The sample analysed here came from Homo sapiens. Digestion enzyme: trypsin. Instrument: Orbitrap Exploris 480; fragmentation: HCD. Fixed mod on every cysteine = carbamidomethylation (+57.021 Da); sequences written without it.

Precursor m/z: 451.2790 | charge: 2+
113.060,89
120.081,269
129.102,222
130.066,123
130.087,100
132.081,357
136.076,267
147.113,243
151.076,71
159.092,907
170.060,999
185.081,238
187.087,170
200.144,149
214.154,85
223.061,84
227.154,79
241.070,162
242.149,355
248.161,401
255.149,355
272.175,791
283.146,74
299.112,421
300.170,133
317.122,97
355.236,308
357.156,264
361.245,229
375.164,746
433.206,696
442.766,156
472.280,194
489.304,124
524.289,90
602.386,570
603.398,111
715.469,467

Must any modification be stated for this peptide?
No, none to report.

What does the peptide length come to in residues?
Length: 7 residues.

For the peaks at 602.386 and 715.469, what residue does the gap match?
The residue matching the gap of 113.083 is leucine or isoleucine (L/I), residue mass 113.084.

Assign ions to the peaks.
y1-H2O = 129.102, y1-NH3 = 130.087, y1 = 147.113, imm(W) = 159.092, y2 = 248.161, a2 = 272.175, b2 = 300.170, ILQ internal = 355.236, y3 = 361.245, precursor-NH3²⁺ = 442.766, y4-NH3 = 472.280, y4 = 489.304, b4-NH3 = 524.289, y5 = 602.386, y6 = 715.469

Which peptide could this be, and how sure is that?
#1 WILQITK - 0.99

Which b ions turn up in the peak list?
b2.

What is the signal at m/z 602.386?
m/z: 602.386 | Ion: y5 | Description: the last 5 residues (LQITK), charge 1+

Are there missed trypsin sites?
No, none.